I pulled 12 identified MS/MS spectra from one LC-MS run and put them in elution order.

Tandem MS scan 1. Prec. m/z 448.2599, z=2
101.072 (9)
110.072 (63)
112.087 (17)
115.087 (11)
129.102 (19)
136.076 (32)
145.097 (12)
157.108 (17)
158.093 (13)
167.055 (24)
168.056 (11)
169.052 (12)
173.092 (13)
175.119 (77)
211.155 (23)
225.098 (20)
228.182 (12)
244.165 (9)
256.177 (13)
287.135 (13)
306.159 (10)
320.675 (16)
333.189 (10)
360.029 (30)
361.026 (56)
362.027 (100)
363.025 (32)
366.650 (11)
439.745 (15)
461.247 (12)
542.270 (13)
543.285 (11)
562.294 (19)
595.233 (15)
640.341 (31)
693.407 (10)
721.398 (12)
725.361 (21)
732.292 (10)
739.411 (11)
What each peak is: y1 +R at 175.119; y5 at 543.285; y6 +P at 640.341; y6++ at 320.675; y7 +V at 739.411; b2 +RV at 256.177; b7 at 721.398; y1-H2O at 157.108; y1-NH3 at 158.093; y2-NH3 at 287.135; a2 at 228.182; a7 at 693.407; parent-NH3++ at 439.745; imm(R-NH3) at 112.087
ID: RVPPAAER (confidence 99%)
PTMs: none; Error: +1.9 ppm; Bonds covered: 4 of 7; Organism: Chlamydomonas reinhardtii

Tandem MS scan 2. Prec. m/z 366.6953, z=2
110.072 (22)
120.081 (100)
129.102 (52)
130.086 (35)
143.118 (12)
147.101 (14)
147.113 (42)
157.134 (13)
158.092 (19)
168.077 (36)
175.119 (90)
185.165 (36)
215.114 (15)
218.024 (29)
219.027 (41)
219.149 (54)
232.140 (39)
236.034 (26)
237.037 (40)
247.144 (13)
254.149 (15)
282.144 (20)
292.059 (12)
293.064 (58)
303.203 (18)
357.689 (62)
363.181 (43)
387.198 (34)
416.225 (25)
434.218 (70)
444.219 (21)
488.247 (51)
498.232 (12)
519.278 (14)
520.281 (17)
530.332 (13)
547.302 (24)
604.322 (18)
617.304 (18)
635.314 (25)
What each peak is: y1 +R at 175.119; y2 +G at 232.140; y3 +M at 363.181; y4 +A at 434.218; y5 +L at 547.302; y6 +G at 604.322; y2-NH3 at 215.114; b2-H2O at 168.077; b3-NH3 at 282.144; a2 at 158.092; parent-H2O++ at 357.689
ID: QGLAMGR (confidence 99%)
PTMs: none; Error: +1.6 ppm; Bonds covered: 6 of 6; Organism: Chlamydomonas reinhardtii

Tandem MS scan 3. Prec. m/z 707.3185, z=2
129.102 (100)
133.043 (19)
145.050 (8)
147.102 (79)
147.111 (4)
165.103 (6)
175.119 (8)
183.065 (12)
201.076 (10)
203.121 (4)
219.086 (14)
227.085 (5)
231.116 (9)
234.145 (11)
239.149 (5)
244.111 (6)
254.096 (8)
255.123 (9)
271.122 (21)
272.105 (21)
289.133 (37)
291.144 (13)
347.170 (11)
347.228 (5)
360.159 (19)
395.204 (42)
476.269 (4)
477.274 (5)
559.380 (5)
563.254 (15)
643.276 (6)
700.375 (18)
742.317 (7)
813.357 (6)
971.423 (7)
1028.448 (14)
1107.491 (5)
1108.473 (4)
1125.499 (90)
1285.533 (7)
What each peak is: y1 +R at 175.119; y3 +GY at 395.204; y6 +TMD at 742.317; y7 +A at 813.357; y9 +GT at 971.423; y10 +G at 1028.448; y11 +P at 1125.499; y11++ at 563.254; y12 +C(+57.02) at 1285.533; b2 +KC(+57.02) at 289.133; y11-H2O at 1107.491; y11-NH3 at 1108.473; b2-H2O at 271.122; b2-NH3 at 272.105; imm(C(cam)) at 133.043
ID: KC(+57.02)PGGTATMDGYR (confidence 99%)
PTMs: carbamidomethylation on C2; Error: +3.4 ppm; Bonds covered: 8 of 12

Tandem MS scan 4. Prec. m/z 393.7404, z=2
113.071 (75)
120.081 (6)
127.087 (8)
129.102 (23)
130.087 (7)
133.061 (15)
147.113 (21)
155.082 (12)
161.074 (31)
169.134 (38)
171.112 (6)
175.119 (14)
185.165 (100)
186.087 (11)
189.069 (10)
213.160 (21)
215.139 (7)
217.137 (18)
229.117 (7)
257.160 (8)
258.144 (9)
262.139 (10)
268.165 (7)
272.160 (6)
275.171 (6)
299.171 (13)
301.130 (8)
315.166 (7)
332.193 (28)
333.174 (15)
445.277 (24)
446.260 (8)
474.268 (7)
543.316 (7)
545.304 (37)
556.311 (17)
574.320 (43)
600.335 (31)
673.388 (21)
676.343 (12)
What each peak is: y1 +K at 147.113; y2 +Q at 275.171; y3 +G at 332.193; y4 +L at 445.277; y5 +E at 574.320; y6 +V at 673.388; b2 +LV at 213.160; y1-H2O at 129.102; y1-NH3 at 130.087; y2-H2O at 257.160; y2-NH3 at 258.144; y3-NH3 at 315.166; y5-H2O at 556.311; a2 at 185.165; internal-LG at 171.112; internal-GQ at 186.087; internal-VE at 229.117; internal-LGQ at 299.171
ID: LVELGQK (confidence 99%)
PTMs: none; Error: +2.0 ppm; Bonds covered: 6 of 6

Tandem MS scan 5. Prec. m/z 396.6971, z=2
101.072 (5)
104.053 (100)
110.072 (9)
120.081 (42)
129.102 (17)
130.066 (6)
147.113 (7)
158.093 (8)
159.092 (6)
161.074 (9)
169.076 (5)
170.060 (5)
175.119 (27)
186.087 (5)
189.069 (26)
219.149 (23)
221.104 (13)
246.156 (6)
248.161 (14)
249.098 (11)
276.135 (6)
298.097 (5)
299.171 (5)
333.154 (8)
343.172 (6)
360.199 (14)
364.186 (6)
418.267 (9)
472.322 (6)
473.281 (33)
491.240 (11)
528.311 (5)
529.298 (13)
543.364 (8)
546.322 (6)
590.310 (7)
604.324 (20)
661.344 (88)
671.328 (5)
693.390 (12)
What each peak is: y1 +R at 175.119; y2 +A at 246.156; y3 +N at 360.199; y4 +L at 473.281; y5 +M at 604.324; y6 +G at 661.344; b2 +MG at 189.069; y1-NH3 at 158.093; y3-NH3 at 343.172; a2 at 161.074; internal-NA at 186.087; internal-LNA at 299.171; imm(M) at 104.053
ID: MGMLNAR (confidence 99%)
PTMs: none; Error: +1.8 ppm; Bonds covered: 6 of 6

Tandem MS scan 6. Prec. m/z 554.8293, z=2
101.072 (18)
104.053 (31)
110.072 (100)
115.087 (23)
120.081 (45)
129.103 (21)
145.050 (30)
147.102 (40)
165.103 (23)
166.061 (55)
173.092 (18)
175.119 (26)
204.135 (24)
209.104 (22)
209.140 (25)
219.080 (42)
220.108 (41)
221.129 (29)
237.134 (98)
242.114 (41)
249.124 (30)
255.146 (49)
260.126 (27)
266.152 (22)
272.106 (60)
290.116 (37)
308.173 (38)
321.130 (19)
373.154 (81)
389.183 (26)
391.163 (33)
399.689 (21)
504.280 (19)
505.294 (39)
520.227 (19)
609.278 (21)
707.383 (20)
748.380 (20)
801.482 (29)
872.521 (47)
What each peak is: y2 +GK at 204.135; y5 +TAQ at 504.280; y8 +LAL at 801.482; y9 +A at 872.521; y10++ +H at 505.294; b2 +VH at 237.134; b3 +A at 308.173; y1-H2O at 129.103; a2 at 209.140; imm(Q) at 101.072; imm(H) at 110.072
ID: VHALALTAQGK (confidence 99%)
PTMs: none; Error: +3.6 ppm; Bonds covered: 5 of 10; Organism: Chlamydomonas reinhardtii

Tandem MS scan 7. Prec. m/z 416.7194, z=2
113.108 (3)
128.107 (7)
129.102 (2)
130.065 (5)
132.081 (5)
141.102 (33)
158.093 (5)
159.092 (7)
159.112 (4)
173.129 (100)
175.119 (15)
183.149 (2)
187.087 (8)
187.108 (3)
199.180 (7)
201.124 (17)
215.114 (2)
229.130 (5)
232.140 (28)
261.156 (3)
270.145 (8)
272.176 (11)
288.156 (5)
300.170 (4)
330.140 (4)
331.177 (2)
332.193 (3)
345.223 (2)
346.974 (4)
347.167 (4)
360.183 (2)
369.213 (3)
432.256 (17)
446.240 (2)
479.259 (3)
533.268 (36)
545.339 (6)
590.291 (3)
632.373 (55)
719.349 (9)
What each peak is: y1 +R at 175.119; y2 +G at 232.140; y3 +D at 347.167; y4 +V at 446.240; y5 +S at 533.268; y6 +W at 719.349; b2 +LW at 300.170; y1-NH3 at 158.093; y2-NH3 at 215.114; y3-NH3 at 330.140; a2 at 272.176; imm(W) at 159.092
ID: LWSVDGR (confidence 99%)
PTMs: none; Error: +0.4 ppm; Bonds covered: 6 of 6; Organism: Chlamydomonas reinhardtii
Probably mixed in: SISISVAR [z=2] - b2 at 201.124; b3 at 288.156; y3 at 345.223; y4 at 432.256; y5 at 545.339; y6 at 632.373

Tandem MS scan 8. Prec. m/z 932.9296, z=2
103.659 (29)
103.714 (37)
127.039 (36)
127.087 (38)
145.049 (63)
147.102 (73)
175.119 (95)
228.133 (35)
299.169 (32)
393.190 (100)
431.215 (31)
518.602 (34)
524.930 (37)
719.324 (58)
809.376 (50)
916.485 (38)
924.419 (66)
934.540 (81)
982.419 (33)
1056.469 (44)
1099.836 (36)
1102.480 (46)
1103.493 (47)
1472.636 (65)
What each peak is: y1 +R at 175.119; y3 +MS at 393.190; y7 at 809.376; y8 +D at 924.419; y12++ at 719.324; b2 +VQ at 228.133; b3 +A at 299.169; b9 at 1056.469
ID: VQAEPMREDSITDMSR (confidence 90%)
PTMs: none; Error: -0.5 ppm; Bonds covered: 7 of 15; Organism: Chlamydomonas reinhardtii

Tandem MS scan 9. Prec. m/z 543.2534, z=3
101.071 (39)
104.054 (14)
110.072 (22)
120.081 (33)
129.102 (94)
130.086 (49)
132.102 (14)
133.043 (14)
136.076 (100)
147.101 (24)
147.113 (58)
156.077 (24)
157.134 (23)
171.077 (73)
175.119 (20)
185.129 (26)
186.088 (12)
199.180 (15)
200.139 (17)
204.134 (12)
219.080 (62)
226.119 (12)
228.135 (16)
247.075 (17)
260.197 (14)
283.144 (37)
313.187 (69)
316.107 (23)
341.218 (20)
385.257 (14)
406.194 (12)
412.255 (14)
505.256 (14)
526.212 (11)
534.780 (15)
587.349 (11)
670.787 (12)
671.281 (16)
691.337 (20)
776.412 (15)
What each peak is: y1 +K at 147.113; y2 +L at 260.197; y7++ at 505.256; y10++ +DKE at 691.337; b2 +DM at 247.075; y1-H2O at 129.102; y1-NH3 at 130.086; a2 at 219.080; internal-EYL at 406.194; imm(M) at 104.054; imm(Y) at 136.076
ID: DMDKEWDREYLK (confidence 90%)
PTMs: none; Error: +2.2 ppm; Bonds covered: 4 of 11; Organism: Chlamydomonas reinhardtii

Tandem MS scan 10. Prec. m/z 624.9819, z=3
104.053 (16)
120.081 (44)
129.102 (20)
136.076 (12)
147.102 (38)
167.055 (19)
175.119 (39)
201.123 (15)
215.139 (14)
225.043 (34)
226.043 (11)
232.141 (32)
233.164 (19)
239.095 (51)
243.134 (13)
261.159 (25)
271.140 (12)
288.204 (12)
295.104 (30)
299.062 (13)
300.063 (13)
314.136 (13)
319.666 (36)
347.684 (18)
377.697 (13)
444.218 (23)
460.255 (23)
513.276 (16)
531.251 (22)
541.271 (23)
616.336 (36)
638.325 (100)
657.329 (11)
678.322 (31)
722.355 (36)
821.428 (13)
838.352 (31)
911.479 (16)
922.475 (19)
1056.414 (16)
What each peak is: y1 +R at 175.119; y4 +GPD at 444.218; y5 +P at 541.271; y5++ at 271.140; y6 +P at 638.325; y6++ at 319.666; b6 at 657.329; b7++ +P at 377.697; b9 +PA at 922.475; a2 at 201.123; internal-PTD at 314.136; internal-PPPPA at 460.255
ID: DLPHPPPPAPTDPPGPDR (confidence 90%)
PTMs: none; Error: +3.9 ppm; Bonds covered: 7 of 17; Organism: Chlamydomonas reinhardtii

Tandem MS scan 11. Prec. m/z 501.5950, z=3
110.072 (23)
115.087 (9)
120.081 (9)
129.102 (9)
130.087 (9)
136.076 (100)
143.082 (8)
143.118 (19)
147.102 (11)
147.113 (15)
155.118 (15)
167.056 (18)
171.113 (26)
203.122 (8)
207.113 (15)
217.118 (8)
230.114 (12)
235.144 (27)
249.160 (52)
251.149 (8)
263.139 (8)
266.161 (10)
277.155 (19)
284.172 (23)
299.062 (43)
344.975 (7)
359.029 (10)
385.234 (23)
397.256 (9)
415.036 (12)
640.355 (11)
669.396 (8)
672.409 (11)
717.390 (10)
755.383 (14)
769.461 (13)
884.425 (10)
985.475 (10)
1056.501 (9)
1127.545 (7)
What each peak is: y1 +K at 147.113; y2 +H at 284.172; y3 +L at 397.256; y5 +GW at 640.355; y6 +D at 755.383; y7 +E at 884.425; y8 +T at 985.475; y9 +A at 1056.501; y10 +A at 1127.545; b2 +IY at 277.155; y1-H2O at 129.102; y1-NH3 at 130.087; y2-H2O at 266.161; a2 at 249.160; internal-AA-CO at 115.087; internal-AA at 143.082; internal-VA-CO at 143.118; internal-VA at 171.113; internal-YV-CO at 235.144; internal-LH at 251.149; internal-YV at 263.139; imm(H) at 110.072; imm(Y) at 136.076
ID: IYVAATEDGWLHK (confidence 99%)
PTMs: none; Error: +4.4 ppm; Bonds covered: 10 of 12; Organism: Chlamydomonas reinhardtii

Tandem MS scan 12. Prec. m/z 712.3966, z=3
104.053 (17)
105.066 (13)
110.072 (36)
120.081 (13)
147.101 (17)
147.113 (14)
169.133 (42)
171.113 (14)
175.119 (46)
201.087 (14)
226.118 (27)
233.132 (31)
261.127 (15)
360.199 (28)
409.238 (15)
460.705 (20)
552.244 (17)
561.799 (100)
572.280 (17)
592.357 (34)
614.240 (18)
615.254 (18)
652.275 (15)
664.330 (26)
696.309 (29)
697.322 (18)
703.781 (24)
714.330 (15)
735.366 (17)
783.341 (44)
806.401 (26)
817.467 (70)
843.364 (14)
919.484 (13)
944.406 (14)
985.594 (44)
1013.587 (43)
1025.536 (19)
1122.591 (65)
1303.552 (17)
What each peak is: y1 +R at 175.119; y4 +GAG at 360.199; y6 +PD at 572.280; y11 at 1025.536; y12 +P at 1122.591; y12++ at 561.799; b6 at 592.357; b8 +PQ at 817.467; b8++ at 409.238; b10 +PV at 1013.587; a10 at 985.594; internal-VA at 171.113; internal-PQ at 226.118
ID: RPPVAAPQPVPPALTAPDGAGR (confidence 90%)
PTMs: none; Error: +1.5 ppm; Bonds covered: 7 of 21; Organism: Chlamydomonas reinhardtii

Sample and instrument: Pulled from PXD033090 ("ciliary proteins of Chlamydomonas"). The material is from Chlamydomonas reinhardtii. The study asks how different transition zone proteins control the protein composition of cilia in Chlamydomonas reinhardtii. Cilia were isolated from wild type and three transition zone mutants (tctn1, cep290, nphp4) and profiled by label-free proteomics. Conditions of this sample: strain: 21gr (CC-1690, mt+); genotype: wild type; material: cilia. Enzymatic digestion was performed using trypsin. Peptides were fragmented with HCD and the spectra were recorded on Q Exactive HF.